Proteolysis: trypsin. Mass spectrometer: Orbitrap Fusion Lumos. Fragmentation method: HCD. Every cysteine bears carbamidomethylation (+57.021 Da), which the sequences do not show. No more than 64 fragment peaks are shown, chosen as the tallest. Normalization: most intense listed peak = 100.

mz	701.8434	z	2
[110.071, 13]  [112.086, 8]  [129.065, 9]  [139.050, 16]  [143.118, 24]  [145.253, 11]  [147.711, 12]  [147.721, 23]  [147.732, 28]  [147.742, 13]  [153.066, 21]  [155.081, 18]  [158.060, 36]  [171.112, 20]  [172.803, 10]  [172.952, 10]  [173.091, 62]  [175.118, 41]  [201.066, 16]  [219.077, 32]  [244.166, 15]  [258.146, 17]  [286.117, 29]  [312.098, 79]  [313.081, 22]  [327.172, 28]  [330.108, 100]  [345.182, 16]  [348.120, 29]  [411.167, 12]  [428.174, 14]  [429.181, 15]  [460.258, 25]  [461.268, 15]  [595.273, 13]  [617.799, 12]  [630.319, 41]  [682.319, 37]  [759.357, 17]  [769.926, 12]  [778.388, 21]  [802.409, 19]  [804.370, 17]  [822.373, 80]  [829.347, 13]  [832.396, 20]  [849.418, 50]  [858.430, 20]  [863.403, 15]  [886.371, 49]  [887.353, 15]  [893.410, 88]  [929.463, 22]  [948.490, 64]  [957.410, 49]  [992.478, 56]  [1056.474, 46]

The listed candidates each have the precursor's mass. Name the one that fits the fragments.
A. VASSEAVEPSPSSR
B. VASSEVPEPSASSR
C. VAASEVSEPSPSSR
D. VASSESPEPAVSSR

Option A: VASSEAVEPSPSSR. Compare the matched b and y ions: 8 for A, 5 for B, 4 for C and 5 for D.

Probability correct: 0.99
Matched peaks: 112.09 imm. R-NH3, 143.12 a2, 171.11 b2, 175.12 y1, 258.15 b3, 327.17 b4-H2O, 345.18 b4, 630.32 y6, 759.36 y7, 858.43 y8, 929.46 y9